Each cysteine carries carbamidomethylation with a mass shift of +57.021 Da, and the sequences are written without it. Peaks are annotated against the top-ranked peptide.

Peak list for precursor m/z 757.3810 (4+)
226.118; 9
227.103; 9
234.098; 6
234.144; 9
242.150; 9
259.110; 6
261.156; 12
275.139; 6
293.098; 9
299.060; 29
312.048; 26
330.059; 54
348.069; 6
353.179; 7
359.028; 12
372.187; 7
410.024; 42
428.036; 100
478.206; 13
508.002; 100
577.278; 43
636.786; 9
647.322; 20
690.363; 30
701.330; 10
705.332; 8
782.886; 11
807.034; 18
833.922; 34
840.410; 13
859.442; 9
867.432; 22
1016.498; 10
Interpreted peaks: 261.156 y2+ +NK, 859.442 y7+, 647.322 y11++, 782.886 y13++ +RD, 478.206 b5+, 577.278 b6+ +V, 690.363 b7+ +L, 867.432 b16++, 372.187 y3-H2O+, 234.098 b3-H2O+
Best hit: HGGPEVLQAVEFTPRDPAEHEIQVENK
Confidence: 90%
Not ruled out: none
Modifications: none; Chemical formula: C132H204N38O44; Monoisotopic mass: 3025.4894 Da; Error: +1.8 ppm; Intensity explained: 24%; Cleavages seen: 7 of 26; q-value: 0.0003; Precursor neutral mass: 3025.495 Da

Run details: Taxon: Klebsiella pneumoniae. Bacterial proteins digested, phosphopeptides enriched, analysed by LC-MS/MS on a TripleTOF 5600. Recorded for this sample: extract: phosphopeptide enrichment. Proteolytic enzyme: trypsin. Tandem mass spectra were obtained on TripleTOF 5600.